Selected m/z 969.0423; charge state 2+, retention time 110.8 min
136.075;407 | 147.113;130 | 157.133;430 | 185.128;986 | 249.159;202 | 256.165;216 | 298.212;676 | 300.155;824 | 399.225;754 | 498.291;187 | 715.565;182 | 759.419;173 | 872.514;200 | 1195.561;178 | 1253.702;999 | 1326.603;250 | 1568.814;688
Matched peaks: y1 +K (147.113), y7 (759.419), y8 +I (872.514), y12 (1253.702), y15 +PSM (1568.814), b2 +LA (185.128), b3 +L (298.212), a2 (157.133), internal ALA (256.165), internal ELG (300.155)
Rank 1: LALAPSMPGQVIALELGEK, probability 0.90
Precursor mass error: -0.1 ppm
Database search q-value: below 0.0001
Organism: Streptococcus mutans
Neutral mass: 1936.070 Da
Order taken from the database: L1-A2, P5-M7, P8-V11, A13-E18

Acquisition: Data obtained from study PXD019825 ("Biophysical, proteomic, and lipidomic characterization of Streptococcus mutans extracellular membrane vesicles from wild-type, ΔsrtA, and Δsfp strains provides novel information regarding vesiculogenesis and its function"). The sample was obtained from Streptococcus mutans serotype C. Conditions of this sample: material: cytoplasmic membrane; medium: Terleckyj defined medium; genotype: sfp deletion. Protein cleavage by trypsin. The mass spectrometer was Q Exactive HF.